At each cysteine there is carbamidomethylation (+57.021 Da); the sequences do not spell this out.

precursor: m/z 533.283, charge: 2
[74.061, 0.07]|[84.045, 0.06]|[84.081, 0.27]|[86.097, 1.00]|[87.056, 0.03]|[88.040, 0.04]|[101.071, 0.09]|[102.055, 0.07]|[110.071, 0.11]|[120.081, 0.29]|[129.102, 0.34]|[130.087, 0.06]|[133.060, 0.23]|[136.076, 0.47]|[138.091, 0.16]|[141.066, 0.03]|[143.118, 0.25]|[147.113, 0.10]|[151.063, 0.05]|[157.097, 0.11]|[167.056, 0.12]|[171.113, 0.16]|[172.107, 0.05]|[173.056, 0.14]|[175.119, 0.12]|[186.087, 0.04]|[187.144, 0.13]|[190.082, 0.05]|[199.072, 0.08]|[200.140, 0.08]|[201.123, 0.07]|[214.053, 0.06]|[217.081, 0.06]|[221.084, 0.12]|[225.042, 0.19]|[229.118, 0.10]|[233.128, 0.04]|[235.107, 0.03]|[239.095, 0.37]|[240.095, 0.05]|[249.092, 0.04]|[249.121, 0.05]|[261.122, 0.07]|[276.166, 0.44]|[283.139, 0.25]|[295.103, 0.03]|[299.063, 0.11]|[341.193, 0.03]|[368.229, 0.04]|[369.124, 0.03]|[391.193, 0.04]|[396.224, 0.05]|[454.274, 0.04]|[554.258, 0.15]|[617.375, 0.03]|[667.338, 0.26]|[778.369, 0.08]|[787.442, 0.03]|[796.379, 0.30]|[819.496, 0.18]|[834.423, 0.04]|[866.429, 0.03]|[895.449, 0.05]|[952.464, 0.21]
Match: LGVELYDTR
Confidence: 0.99
Other possibilities: none found
Mods: none
Theoretical neutral mass: 1064.5502 Da
Share of listed intensity explained: 54%
Backbone bonds with an ion: 8 of 8
Neutral mass: 1064.551 Da
Labelled peaks:
[74.061, 0.07] immonium T|[84.045, 0.06] immonium E-H2O|[84.081, 0.27] n/a|[86.097, 1.00] immonium L/I|[87.056, 0.03] n/a|[88.040, 0.04] immonium D|[101.071, 0.09] n/a|[102.055, 0.07] immonium E|[110.071, 0.11] n/a|[120.081, 0.29] n/a|[129.102, 0.34] internal GV-CO|[130.087, 0.06] n/a|[133.060, 0.23] n/a|[136.076, 0.47] immonium Y|[138.091, 0.16] n/a|[141.066, 0.03] n/a|[143.118, 0.25] a2+|[147.113, 0.10] n/a|[151.063, 0.05] n/a|[157.097, 0.11] internal GV|[167.056, 0.12] n/a|[171.113, 0.16] b2+|[172.107, 0.05] n/a|[173.056, 0.14] n/a|[175.119, 0.12] y1+|[186.087, 0.04] n/a|[187.144, 0.13] n/a|[190.082, 0.05] n/a|[199.072, 0.08] internal DT-H2O|[200.140, 0.08] n/a|[201.123, 0.07] internal VE-CO|[214.053, 0.06] n/a|[217.081, 0.06] internal DT|[221.084, 0.12] n/a|[225.042, 0.19] n/a|[229.118, 0.10] internal VE|[233.128, 0.04] n/a|[235.107, 0.03] n/a|[239.095, 0.37] n/a|[240.095, 0.05] n/a|[249.092, 0.04] n/a|[249.121, 0.05] n/a|[261.122, 0.07] n/a|[276.166, 0.44] y2+|[283.139, 0.25] n/a|[295.103, 0.03] n/a|[299.063, 0.11] n/a|[341.193, 0.03] n/a|[368.229, 0.04] n/a|[369.124, 0.03] n/a|[391.193, 0.04] y3+|[396.224, 0.05] n/a|[454.274, 0.04] n/a|[554.258, 0.15] y4+|[617.375, 0.03] n/a|[667.338, 0.26] y5+|[778.369, 0.08] y6-H2O+|[787.442, 0.03] n/a|[796.379, 0.30] y6+|[819.496, 0.18] n/a|[834.423, 0.04] n/a|[866.429, 0.03] n/a|[895.449, 0.05] y7+|[952.464, 0.21] y8+

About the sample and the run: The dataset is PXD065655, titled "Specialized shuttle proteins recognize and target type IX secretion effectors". The sample was taken from Flavobacterium johnsoniae. The sample: strain: CJ1827 (streptomycin-resistant derivative of ATCC 17061); material: cell lysate; medium: Casitone Yeast Extract (CYE); extract: anti-GFP co-immunoprecipitation after DSSO cross-linking. The protease used was trypsin. MS instrument: Q Exactive Plus. Fragment peaks have been charge-reduced to 1+ wherever their charge could be determined.